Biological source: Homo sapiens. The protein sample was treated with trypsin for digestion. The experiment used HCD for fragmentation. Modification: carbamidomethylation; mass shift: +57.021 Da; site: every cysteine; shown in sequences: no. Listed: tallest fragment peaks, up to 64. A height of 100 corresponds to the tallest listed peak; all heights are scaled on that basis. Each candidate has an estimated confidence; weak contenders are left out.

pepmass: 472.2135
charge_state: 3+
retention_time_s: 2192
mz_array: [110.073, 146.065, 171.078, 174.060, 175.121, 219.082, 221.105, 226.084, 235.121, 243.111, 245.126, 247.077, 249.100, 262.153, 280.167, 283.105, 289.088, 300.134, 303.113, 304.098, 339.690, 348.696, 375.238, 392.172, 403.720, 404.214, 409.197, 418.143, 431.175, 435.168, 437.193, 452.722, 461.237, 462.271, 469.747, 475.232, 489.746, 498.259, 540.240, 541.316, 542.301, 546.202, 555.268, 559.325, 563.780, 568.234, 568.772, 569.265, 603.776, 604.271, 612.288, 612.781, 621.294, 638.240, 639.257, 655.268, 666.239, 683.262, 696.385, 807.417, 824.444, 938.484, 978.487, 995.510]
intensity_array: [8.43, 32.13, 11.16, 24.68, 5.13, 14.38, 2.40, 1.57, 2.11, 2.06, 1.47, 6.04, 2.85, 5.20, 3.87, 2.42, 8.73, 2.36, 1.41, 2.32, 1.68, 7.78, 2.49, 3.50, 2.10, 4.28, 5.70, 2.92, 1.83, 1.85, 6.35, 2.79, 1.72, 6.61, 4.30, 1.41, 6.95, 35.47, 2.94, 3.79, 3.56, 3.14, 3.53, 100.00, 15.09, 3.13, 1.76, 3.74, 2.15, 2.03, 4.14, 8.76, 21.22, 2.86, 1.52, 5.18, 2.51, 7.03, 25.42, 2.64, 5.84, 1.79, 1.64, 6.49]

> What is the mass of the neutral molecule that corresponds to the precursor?
Result 1413.619 Da; calc: (m/z − 1.00728) × 3.

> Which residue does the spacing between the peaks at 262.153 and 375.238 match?
It works out to 113.085, which fits leucine or isoleucine (L/I) (residue mass 113.084).

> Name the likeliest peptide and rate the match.
(ac)-MDMGNQHPSISR
Est. probability: 0.99

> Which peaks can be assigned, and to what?
175.121 -> y1; 262.153 -> y2; 375.238 -> y3; 462.271 -> y4; 559.325 -> y5; 280.167 -> y5++; 696.385 -> y6; 348.696 -> y6++; 824.444 -> y7; 938.484 -> y8; 469.747 -> y8++; 995.510 -> y9; 498.259 -> y9++; 563.780 -> y10++; 621.294 -> y11++; 174.060 -> b1; 289.088 -> b2; 245.126 -> y2-NH3; 541.316 -> y5-H2O; 542.301 -> y5-NH3; 339.690 -> y6-H2O++; 807.417 -> y7-NH3; 403.720 -> y7-H2O++; 404.214 -> y7-NH3++; 461.237 -> y8-NH3++; 978.487 -> y9-NH3; 489.746 -> y9-NH3++; 555.268 -> y10-NH3++; 612.288 -> y11-H2O++; 612.781 -> y11-NH3++; 146.065 -> a1; 219.082 -> int. DM-CO; 235.121 -> int. HP; 243.111 -> int. NQ; 247.077 -> int. DM; 300.134 -> int. GNQ; 303.113 -> int. MGN; 304.098 -> int. DMG; 418.143 -> int. DMGN; 431.175 -> int. MGNQ; 437.193 -> int. GNQH; 110.073 -> imm(H)